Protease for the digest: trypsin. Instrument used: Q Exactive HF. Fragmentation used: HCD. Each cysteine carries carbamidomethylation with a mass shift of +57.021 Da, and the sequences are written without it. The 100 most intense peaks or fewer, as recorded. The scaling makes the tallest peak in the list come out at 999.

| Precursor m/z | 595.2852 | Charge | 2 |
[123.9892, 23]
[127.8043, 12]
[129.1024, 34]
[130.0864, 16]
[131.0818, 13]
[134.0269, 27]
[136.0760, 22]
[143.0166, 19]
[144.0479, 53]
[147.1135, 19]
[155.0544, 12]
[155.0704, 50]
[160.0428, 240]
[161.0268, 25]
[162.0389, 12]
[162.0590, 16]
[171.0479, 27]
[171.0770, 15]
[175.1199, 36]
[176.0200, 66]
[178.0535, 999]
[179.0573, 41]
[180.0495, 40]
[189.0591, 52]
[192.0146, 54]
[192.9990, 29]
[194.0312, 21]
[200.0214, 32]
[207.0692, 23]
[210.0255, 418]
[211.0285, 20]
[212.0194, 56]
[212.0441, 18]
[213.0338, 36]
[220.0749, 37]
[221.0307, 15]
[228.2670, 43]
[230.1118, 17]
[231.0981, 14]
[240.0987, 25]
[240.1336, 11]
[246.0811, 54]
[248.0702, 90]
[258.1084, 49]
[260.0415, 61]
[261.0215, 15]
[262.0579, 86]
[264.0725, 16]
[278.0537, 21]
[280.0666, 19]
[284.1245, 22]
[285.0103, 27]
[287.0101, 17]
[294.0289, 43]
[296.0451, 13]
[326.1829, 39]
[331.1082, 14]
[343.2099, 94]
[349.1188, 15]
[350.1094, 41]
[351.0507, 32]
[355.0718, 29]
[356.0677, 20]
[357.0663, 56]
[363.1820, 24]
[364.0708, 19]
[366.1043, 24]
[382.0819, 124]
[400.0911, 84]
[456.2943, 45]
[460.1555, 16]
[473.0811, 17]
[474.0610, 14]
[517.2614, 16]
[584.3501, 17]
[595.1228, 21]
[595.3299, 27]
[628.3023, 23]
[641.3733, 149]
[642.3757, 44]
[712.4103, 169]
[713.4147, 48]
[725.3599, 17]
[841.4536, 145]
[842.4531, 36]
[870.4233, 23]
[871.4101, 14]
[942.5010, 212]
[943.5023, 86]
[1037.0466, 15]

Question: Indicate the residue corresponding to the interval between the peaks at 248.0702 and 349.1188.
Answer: The residue matching the gap of 101.0486 is threonine (T), residue mass 101.0477.

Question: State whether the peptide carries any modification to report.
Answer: No, none.

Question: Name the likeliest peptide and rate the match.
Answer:
  SCTEAGQLPAR (99%)

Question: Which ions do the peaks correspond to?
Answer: 942.5010: y9; 712.4103: y7; 641.3733: y6; 841.4536: y8; 343.2099: y3; 248.0702: b2; 943.5023: y9 13C; 258.1084: int(EAG); 713.4147: y7 13C; 456.2943: y4; 642.3757: y6 13C; 326.1829: y3-NH3; 220.0749: a2; 842.4531: y8 13C; 175.1199: y1; 240.0987: int(EAG-H2O); 584.3501: y5; 349.1188: b3; 331.1082: b3-H2O

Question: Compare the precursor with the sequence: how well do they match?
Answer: We calculate m/z 595.2851, so the error is +0.1 ppm.

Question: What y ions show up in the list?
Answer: y1, y3, y4, y5, y6, y7, y8 and y9.

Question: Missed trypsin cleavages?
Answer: Zero.

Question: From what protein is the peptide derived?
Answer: Papilin isoform X1 (LOC112468935, A0A6J1RH68, Temnothorax curvispinosus), residues 2775 to 2785 (not unique: other genes encoding it, 1).